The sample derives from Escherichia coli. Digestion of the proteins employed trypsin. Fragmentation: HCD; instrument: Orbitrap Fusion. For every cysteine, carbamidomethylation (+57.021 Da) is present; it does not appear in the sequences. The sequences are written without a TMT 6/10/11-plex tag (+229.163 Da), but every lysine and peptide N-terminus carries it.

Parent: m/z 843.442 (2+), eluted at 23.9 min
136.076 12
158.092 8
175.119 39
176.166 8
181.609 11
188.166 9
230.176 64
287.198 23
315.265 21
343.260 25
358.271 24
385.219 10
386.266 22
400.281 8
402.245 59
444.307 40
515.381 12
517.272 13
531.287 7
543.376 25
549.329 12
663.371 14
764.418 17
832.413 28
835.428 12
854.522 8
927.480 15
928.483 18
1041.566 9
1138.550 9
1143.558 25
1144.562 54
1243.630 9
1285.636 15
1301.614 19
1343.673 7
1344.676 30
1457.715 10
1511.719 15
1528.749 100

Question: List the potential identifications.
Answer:
1. GVYNTYIEDNLR: 99%

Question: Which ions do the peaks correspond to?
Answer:
- y1, 175.119
- y3, 402.245
- y4, 517.272
- b2, 386.266
- b3, 549.329
- b4, 663.371
- b5, 764.418
- b6, 927.480
- y1-NH3, 158.092
- y3-NH3, 385.219
- a2, 358.271
- immonium Y, 136.076

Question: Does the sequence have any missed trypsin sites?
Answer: No site was missed.

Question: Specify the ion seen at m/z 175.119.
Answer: The ion y1 gives the peak at m/z 175.119; it corresponds to the last residue (R), charge 1+.

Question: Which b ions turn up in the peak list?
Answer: b2, b3, b4, b5 and b6.